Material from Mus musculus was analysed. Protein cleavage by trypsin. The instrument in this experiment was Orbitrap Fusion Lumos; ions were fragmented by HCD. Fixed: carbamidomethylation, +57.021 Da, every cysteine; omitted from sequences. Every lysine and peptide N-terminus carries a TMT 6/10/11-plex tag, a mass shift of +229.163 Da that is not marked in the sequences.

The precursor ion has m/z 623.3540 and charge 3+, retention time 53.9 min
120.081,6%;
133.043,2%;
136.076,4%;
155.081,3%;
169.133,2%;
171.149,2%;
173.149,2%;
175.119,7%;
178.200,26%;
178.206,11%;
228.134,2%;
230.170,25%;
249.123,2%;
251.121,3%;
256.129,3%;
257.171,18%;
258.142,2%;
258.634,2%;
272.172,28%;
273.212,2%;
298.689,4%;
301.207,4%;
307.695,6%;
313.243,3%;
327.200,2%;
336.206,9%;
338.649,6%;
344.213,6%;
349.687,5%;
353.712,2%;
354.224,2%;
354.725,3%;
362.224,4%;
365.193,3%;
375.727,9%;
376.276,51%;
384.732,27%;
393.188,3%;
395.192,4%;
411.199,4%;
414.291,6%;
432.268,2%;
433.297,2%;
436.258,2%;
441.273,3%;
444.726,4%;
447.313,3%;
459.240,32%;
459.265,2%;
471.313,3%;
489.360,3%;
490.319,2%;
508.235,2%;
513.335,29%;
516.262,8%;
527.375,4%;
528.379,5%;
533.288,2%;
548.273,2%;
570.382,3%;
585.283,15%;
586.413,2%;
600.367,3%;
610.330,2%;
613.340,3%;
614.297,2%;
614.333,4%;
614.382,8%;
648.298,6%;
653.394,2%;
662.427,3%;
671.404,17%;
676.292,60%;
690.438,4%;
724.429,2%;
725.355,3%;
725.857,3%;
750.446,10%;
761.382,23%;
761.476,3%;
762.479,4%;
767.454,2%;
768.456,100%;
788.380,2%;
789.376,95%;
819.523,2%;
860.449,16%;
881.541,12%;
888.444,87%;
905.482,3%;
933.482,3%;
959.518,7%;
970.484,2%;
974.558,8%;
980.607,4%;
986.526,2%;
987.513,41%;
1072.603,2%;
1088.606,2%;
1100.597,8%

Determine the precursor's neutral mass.
1867.040 Da, obtained as 3 × (m/z − 1.00728).

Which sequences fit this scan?
NN[+0.9840]GCLVVLPGTHK
How sure: 98%

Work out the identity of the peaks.
376.28 y1 | 513.34 y2 | 257.17 y2^2 | 614.38 y3 | 307.70 y3^2 | 671.40 y4 | 336.21 y4^2 | 768.46 y5 | 384.73 y5^2 | 881.54 y6 | 441.27 y6^2 | 980.61 y7 | 344.21 b1 | 459.24 b2 | 516.26 b3 | 676.29 b4 | 789.38 b5 | 888.44 b6 | 987.51 b7 | 1100.60 b8 | 298.69 y3-18^2 | 653.39 y4-18 | 327.20 y4-18^2 | 750.45 y5-18 | 375.73 y5-18^2 | 432.27 y6-18^2 | 970.48 b7-17 | 648.30 a4 | 761.38 a5 | 860.45 a6 | 959.52 a7 | 1072.60 a8 | 155.08 int. PG | 256.13 int. PGT | 393.19 int. PGTH | 133.04 Imm-C(cam) | 230.17 cleaved tag

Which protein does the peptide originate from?
Phytanoyl-CoA dioxygenase, peroxisomal (Phyh, O35386), residues 202 to 214.